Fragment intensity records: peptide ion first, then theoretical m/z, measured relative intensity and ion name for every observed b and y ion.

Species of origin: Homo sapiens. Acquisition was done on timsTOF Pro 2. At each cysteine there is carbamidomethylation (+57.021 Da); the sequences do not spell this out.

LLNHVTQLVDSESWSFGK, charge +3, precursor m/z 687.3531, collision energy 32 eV
102.571: 5 = y2++
351.203: 21 = y3
403.730: 92 = b7++
438.235: 34 = y4
460.272: 100 = b8++
478.277: 41 = b4
521.727: 59 = y9++
567.319: 56 = b10++
577.346: 58 = b5
627.804: 78 = y11++
678.393: 13 = b6
711.346: 35 = y6
806.452: 64 = b7
840.389: 38 = y7
917.442: 76 = y16++
919.536: 57 = b8
927.421: 53 = y8
1018.604: 39 = b9
1042.448: 49 = y9
1141.516: 17 = y10

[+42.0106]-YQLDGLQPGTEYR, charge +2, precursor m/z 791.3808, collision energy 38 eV
568.273: 87 = y4
625.294: 48 = y5
732.356: 25 = b6
860.415: 85 = b7
957.468: 100 = b8
1014.489: 23 = b9

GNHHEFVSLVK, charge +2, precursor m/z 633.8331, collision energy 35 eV
246.181: 36 = y2
446.189: 100 = b4
446.297: 49 = y4
575.232: 58 = b5
692.434: 12 = y6
722.300: 91 = b6
821.369: 73 = b7
821.477: 55 = y7
908.401: 34 = b8
958.536: 49 = y8
1021.485: 61 = b9
1120.553: 10 = b10

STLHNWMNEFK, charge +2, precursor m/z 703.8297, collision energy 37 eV
423.224: 24 = y3
439.230: 32 = b4
537.267: 38 = y4
553.273: 100 = b5
668.307: 28 = y5
739.352: 41 = b6
854.387: 51 = y6
870.393: 24 = b7
968.429: 30 = y7
984.436: 13 = b8
1105.488: 38 = y8
1113.478: 28 = b9

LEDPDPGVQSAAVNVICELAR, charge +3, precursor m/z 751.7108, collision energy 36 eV
381.202: 86 = y6++
570.241: 53 = b5
648.313: 60 = y5
724.315: 43 = b7
761.397: 67 = y6
823.383: 83 = b8
842.446: 66 = y16++
860.466: 55 = y7
948.486: 55 = y18++
974.509: 17 = y8
1073.577: 44 = y9
1109.511: 61 = b11
1180.548: 100 = b12

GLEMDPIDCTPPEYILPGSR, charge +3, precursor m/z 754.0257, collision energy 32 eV
300.155: 56 = b3
403.232: 100 = y7++
416.225: 80 = y4
516.280: 78 = y9++
529.309: 77 = y5
546.223: 71 = b5
564.806: 71 = y10++
642.393: 54 = y6
695.345: 41 = y12++
756.360: 6 = b7
805.457: 21 = y7
857.927: 51 = y15++
934.499: 56 = y8
1031.417: 62 = b9
1031.552: 59 = y9
1128.605: 25 = y10
1132.465: 90 = b10
1229.652: 51 = y11

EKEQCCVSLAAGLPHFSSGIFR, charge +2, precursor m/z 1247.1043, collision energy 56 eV
515.246: 100 = b4
666.357: 71 = y6
675.277: 50 = b5
1047.537: 81 = y9
1160.621: 55 = y10
1205.529: 50 = b10
1288.680: 43 = y12
1359.717: 35 = y13

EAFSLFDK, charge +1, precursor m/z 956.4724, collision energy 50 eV
348.155: 85 = b3
409.208: 100 = y3
435.187: 77 = b4
522.292: 85 = y4
548.271: 68 = b5
609.324: 59 = y5
695.340: 63 = b6
756.393: 58 = y6
810.367: 50 = b7
827.430: 96 = y7

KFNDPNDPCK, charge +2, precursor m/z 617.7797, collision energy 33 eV
276.171: 99 = b2
307.143: 100 = y2
404.196: 56 = y3
505.241: 49 = b4
519.223: 35 = y4
602.293: 38 = b5
730.319: 63 = y6
831.363: 46 = b7
845.346: 44 = y7
959.389: 28 = y8
1088.447: 39 = b9
1106.457: 44 = y9

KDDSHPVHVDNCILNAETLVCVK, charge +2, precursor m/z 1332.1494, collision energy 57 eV
406.212: 75 = y3
583.247: 100 = b5
618.364: 84 = y5
719.412: 61 = y6
779.368: 63 = b7
848.455: 43 = y7
916.427: 67 = b8
1015.496: 48 = b9

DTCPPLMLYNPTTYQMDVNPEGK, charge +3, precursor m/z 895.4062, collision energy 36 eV
377.113: 51 = b3
445.208: 67 = y8++
544.273: 74 = y5
684.302: 29 = b6
758.368: 71 = y7
815.343: 33 = b7
889.408: 100 = y8
928.427: 27 = b8
935.438: 49 = y16++
1382.626: 12 = y12
1479.678: 19 = y13

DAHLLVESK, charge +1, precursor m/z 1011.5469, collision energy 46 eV
437.214: 44 = b4
462.256: 39 = y4
550.298: 99 = b5
575.340: 100 = y5
649.367: 76 = b6
778.409: 46 = b7
865.441: 72 = b8

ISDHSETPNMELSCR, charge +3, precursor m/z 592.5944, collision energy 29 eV
422.182: 65 = y3
434.196: 77 = b8++
491.217: 65 = b9++
503.726: 81 = y8++
535.266: 58 = y4
556.737: 78 = b10++
664.308: 100 = y5
669.284: 66 = b6
770.332: 28 = b7
795.349: 45 = y6
867.384: 26 = b8
909.392: 28 = y7
981.427: 57 = b9
1006.444: 41 = y8
1241.510: 37 = b11